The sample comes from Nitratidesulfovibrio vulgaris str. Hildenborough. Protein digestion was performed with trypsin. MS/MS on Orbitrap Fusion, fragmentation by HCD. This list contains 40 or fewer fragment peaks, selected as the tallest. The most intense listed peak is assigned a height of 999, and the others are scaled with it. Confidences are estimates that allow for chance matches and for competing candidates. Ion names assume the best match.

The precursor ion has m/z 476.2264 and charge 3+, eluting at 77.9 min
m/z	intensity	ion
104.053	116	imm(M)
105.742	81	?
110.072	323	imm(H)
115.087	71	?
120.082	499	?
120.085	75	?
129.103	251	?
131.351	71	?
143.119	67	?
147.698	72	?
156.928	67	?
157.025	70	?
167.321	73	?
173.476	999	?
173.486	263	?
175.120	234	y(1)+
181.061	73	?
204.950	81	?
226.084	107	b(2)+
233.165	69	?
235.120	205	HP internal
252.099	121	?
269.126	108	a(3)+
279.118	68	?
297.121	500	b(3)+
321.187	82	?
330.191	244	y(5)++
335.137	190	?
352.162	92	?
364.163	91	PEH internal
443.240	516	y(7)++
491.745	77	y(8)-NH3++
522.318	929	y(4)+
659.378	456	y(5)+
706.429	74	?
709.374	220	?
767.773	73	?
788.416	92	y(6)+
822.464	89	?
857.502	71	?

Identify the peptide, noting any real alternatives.
  [Gln->pyro-Glu]-QNAMNPEHPHIR - secure, 99%

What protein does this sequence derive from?
Pyruvate:ferredoxin oxidoreductase (poR, Q726T1), residues 205 to 216.

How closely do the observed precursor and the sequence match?
Since the calculated m/z is 476.2263, the error works out to +0.1 ppm.

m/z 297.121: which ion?
m/z 297.121 corresponds to b(3)+, i.e. the first 3 residues (QNA), charge 1+.

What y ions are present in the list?
y1, y4, y5, y6 and y7.